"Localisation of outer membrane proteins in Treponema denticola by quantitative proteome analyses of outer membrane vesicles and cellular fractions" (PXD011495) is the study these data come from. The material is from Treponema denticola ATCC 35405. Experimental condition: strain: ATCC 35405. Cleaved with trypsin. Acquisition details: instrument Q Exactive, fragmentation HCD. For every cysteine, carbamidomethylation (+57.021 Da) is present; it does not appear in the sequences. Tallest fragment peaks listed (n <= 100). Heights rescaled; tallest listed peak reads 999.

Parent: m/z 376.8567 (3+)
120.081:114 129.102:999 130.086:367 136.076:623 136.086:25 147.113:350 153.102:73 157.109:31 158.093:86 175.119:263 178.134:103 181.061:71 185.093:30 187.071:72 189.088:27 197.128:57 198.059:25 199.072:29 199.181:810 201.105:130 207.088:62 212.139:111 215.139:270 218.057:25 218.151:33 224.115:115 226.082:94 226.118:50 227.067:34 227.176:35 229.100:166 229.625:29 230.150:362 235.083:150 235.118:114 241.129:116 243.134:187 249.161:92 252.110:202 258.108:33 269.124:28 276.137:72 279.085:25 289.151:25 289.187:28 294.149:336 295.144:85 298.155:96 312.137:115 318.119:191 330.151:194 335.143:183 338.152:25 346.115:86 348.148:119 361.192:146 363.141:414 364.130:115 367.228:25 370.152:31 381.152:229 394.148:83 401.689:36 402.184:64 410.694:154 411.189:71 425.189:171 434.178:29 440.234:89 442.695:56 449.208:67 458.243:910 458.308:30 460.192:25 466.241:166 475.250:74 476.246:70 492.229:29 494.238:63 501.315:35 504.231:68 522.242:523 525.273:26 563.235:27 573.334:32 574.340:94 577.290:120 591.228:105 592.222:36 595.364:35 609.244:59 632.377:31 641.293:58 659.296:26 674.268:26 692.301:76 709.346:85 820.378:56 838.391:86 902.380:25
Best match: LIENHPMM[Oxidation]K (prob. 99%)
Matched intensity: 50%; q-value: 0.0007; From protein: Glycine reductase complex protein GrdC (grdC, Q73R51); Protein positions: 126-134; Neutral mass: 1127.548 Da
Interpreted peaks: 147.113 y1, 294.149 y2, 425.189 y3, 522.242 y4, 659.296 y5, 330.151 y5(2+), 902.380 y7, 227.176 b2, 129.102 y1-18, 130.086 y1-17, 230.150 y2-64, 276.137 y2-18, 361.192 y3-64, 458.243 y4-64, 504.231 y4-18, 298.155 y5-64(2+), 709.346 y6-64, 838.391 y7-64, 442.695 y7-18(2+), 199.181 a2, 363.141 internal ENH-18, 381.152 internal ENH, 494.238 internal IENH